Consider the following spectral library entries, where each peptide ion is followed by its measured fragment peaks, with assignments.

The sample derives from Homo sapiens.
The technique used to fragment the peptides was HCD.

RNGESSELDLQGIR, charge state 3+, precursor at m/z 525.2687
120.08	18	?
129.10	6	?
130.05	6	?
143.12	4	?
147.11	4	?
157.11	4	y1-H2O+
158.09	8	y1-NH3+
175.12	36	y1+
183.11	13	?
186.09	5	?
197.13	5	?
199.07	11	int. ES-H2O
201.12	26	int. LD-CO
215.14	5	?
217.08	6	int. ES
225.12	5	?
228.14	3	?
229.12	25	int. LD
242.15	5	int. LQ
249.12	11	?
262.14	9	?
271.18	3	y2-NH3+
277.12	5	?
288.20	6	y2+
299.17	4	int. LQG
310.19	6	?
328.17	4	b3+
328.21	5	?
345.22	68	y3+
362.65	7	?
429.22	6	a4+
455.27	12	y4-H2O+
456.26	21	y4-NH3+
457.21	24	b4+
473.28	67	y4+
505.30	10	?
516.25	7	a5+
527.23	4	?
544.25	20	b5+
551.33	5	?
586.37	72	y5+
603.29	9	a6+
607.22	5	?
613.27	29	b6-H2O+
618.38	8	?
631.28	23	b6+
683.38	5	y6-H2O+
684.37	6	y6-NH3+
701.39	87	y6+
715.29	4	?
732.33	29	a7+
733.32	9	?
742.31	8	b7-H2O+
743.30	6	?
760.32	100	b7+
814.48	19	y7+
820.44	16	?
873.41	5	b8+
917.45	4	?
935.47	11	?
943.53	3	?
970.43	4	b9-H2O+
971.42	5	?
988.43	41	b9+
Confidence: confident, 99%